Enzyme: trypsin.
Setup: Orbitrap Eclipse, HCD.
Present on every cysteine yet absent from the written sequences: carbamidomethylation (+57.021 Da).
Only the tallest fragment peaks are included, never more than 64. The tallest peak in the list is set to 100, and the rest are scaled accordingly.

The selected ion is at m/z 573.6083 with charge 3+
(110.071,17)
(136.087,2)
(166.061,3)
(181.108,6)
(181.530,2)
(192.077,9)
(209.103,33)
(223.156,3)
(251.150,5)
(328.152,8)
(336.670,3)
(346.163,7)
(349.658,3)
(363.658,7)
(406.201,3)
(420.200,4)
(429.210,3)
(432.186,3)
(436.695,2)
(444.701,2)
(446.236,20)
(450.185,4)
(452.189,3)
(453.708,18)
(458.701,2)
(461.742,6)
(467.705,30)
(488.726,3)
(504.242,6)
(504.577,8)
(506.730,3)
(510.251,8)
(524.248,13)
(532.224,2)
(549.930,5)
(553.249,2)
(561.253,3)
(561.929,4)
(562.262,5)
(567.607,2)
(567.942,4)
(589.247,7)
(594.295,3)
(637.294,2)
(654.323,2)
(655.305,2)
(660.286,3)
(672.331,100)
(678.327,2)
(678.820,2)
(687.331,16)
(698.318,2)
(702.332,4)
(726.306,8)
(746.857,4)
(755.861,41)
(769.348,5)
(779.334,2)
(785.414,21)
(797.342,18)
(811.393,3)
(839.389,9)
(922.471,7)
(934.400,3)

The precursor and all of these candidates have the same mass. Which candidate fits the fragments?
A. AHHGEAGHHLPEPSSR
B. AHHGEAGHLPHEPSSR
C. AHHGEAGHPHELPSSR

A, sequence AHHGEAGHHLPEPSSR.

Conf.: 99%
Peak identities: [(110.07, "immonium H"), (181.11, "a2"), (209.10, "b2"), (223.16, "int(HL-CO)"), (251.15, "int(HL)"), (328.15, "b3-H2O"), (336.67, "y6++"), (346.16, "b3"), (429.21, "y4-NH3"), (446.24, "y4"), (458.70, "b9-H2O++"), (461.74, "y8++"), (467.71, "b9++"), (504.24, "y14+++"), (504.58, "y14+++ isotope"), (524.25, "b10++"), (532.22, "b5"), (549.93, "y15+++"), (567.61, "precursor-H2O+++"), (567.94, "precursor-H2O+++ isotope"), (594.30, "y11++"), (637.29, "b12++"), (654.32, "y6-H2O"), (655.31, "y6-NH3"), (660.29, "b7"), (672.33, "y6"), (678.33, "y13-H2O++"), (678.82, "y13-NH3++"), (687.33, "y13++"), (746.86, "y14-H2O++"), (755.86, "y14++"), (769.35, "a8"), (779.33, "b8-H2O"), (785.41, "y7"), (797.34, "b8"), (922.47, "y8"), (934.40, "b9")]